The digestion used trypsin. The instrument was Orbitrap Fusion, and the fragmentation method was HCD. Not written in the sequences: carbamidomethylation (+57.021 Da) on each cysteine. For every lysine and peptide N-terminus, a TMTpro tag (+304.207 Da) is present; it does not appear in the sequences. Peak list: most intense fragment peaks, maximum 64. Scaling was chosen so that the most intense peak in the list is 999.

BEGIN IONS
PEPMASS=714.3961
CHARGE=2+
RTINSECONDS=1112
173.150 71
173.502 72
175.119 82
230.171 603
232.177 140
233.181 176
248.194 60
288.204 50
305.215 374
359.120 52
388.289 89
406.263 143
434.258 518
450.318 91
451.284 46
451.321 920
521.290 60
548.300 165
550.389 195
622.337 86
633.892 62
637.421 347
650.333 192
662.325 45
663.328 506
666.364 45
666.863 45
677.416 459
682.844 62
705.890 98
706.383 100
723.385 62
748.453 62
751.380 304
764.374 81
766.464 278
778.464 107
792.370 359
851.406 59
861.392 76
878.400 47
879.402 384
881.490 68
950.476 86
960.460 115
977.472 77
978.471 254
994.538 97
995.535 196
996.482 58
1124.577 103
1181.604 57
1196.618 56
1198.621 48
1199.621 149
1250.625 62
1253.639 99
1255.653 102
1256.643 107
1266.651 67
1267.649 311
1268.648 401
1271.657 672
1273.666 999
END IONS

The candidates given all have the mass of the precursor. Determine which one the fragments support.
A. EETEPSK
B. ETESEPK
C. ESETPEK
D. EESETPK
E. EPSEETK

Candidate C, ESETPEK. The matched b and y ions number 4 for A, 6 for B, 9 for C, 6 for D and 4 for E.

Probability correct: 90%
Marked peaks:
mz,ion
451.32,y1
434.26,b1
677.42,y3
305.22,cleaved tag
751.38,b4
650.33,b3
406.26,a1
778.46,y4
705.89,prec-NH3^2
994.54,y6
622.34,a3
977.47,b6
723.39,a4
521.29,b2